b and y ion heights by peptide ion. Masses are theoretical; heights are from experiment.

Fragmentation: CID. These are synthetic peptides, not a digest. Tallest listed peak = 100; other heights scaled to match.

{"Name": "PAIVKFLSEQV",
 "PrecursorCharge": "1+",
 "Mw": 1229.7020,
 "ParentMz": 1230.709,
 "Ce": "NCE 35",
 "MZ": [375.187, 381.250, 462.219, 509.345, 575.304, 656.413, 722.372, 769.497, 850.467, 856.529, 949.535, 985.572, 1062.619, 1113.630],
 "relInt": [1, 4, 1, 5, 2, 11, 2, 37, 22, 20, 13, 95, 5, 100],
 "annotation": ["y3", "b4", "y4", "b5", "y5", "b6", "y6", "b7", "y7", "b8", "y8", "b9", "y9", "b10"]}

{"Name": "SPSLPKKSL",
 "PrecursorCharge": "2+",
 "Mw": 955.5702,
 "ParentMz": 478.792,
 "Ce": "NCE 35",
 "MZ": [185.092, 219.134, 238.166, 272.124, 286.692, 343.234, 347.229, 369.729, 385.208, 386.750, 413.245, 435.276, 475.324, 482.261, 572.377, 610.356, 685.461, 738.451, 772.493, 825.483, 869.545],
 "relInt": [12, 10, 1, 8, 7, 4, 10, 12, 10, 38, 27, 40, 1, 1, 100, 2, 20, 25, 26, 2, 1],
 "annotation": ["b2", "y2", "y4(2+)", "b3", "y5(2+)", "y6(2+)", "y3", "b7(2+)", "b4", "y7(2+)", "b8(2+)", "y8(2+)", "y4", "b5", "y5", "b6", "y6", "b7", "y7", "b8", "y8"]}

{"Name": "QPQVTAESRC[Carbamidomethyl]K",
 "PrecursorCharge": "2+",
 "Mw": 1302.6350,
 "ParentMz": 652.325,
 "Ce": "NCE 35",
 "MZ": [226.119, 307.143, 340.163, 354.177, 375.682, 453.246, 463.245, 475.740, 499.257, 539.769, 550.277, 554.293, 579.272, 588.296, 679.319, 750.356, 754.373, 841.405, 851.404, 950.472, 997.506, 1078.531, 1157.537, 1175.584],
 "relInt": [2, 9, 1, 5, 1, 4, 5, 6, 1, 41, 47, 8, 100, 44, 16, 25, 6, 1, 40, 9, 2, 22, 4, 4],
 "annotation": ["b2", "y2", "y5(2+)", "b3", "y6(2+)", "b4", "y3", "y8(2+)", "b9(2+)", "y9(2+)", "y4", "b5", "b10(2+)", "y10(2+)", "y5", "y6", "b7", "b8", "y7", "y8", "b9", "y9", "b10", "y10"]}

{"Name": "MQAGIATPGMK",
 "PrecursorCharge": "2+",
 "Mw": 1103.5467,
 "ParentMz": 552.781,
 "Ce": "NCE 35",
 "MZ": [260.106, 267.141, 278.153, 331.143, 335.175, 359.202, 387.713, 388.165, 423.231, 432.228, 487.260, 501.249, 533.275, 572.286, 604.312, 673.334, 717.396, 770.387, 774.418, 827.408, 845.455, 958.448, 973.514],
 "relInt": [37, 1, 1, 19, 1, 1, 1, 3, 1, 20, 10, 23, 19, 7, 61, 8, 9, 1, 42, 2, 100, 2, 3],
 "annotation": ["b2", "y5(2+)", "y2", "b3", "y3", "y7(2+)", "y8(2+)", "b4", "y9(2+)", "y4", "y10(2+)", "b5", "y5", "b6", "y6", "b7", "y7", "b8", "y8", "b9", "y9", "b10", "y10"]}